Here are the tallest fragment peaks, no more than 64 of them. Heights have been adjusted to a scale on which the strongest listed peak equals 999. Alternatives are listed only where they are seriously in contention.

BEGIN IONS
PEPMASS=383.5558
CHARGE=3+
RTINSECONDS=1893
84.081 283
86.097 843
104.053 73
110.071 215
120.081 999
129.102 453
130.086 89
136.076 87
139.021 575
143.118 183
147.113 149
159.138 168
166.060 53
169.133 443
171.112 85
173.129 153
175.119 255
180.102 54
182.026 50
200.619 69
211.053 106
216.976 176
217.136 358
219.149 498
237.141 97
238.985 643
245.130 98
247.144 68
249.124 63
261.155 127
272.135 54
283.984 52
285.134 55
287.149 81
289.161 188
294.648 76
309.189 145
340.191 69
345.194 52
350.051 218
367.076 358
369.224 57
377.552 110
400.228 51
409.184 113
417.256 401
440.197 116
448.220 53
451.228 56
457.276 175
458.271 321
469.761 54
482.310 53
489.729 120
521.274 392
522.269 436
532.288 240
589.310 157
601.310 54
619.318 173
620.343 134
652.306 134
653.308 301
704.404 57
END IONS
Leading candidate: FRLDSLKNR
Match confidence: confident, 99%
Modified residues: none | Elemental formula: C50H85N17O14 | Precursor error: -0.5 ppm | Bond coverage: 5 of 8 | Protein: TBC1 domain family member 1 (Tbc1d1, Q60949) | Protein positions: 485-493 | Species: Mus musculus | Neutral mass: 1147.646 Da
Ion assignments: 84.081 (immonium K-NH3), 86.097 (immonium L/I), 120.081 (immonium F), 175.119 (y1+), 200.619 (b3-NH3++), 272.135 (y2-NH3+), 287.149 (b2-NH3+), 289.161 (y2+), 309.189 (y5++), 377.552 (precursor-H2O+++), 417.256 (b3+), 532.288 (b4+), 601.310 (b5-H2O+), 619.318 (b5+)

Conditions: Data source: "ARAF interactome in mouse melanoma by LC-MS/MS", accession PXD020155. The specimen is from Mus musculus. Sample details: strain: NRAS-mutated mouse melanoma cells; material: cultured melanoma cells; medium: HAM F-12 with 10% fetal bovine serum; extract: anti-ARAF immunoprecipitation, on-bead tryptic digest. Peptides were generated by digestion with trypsin. Fragmentation was carried out by HCD, with Q Exactive HF-X as the instrument.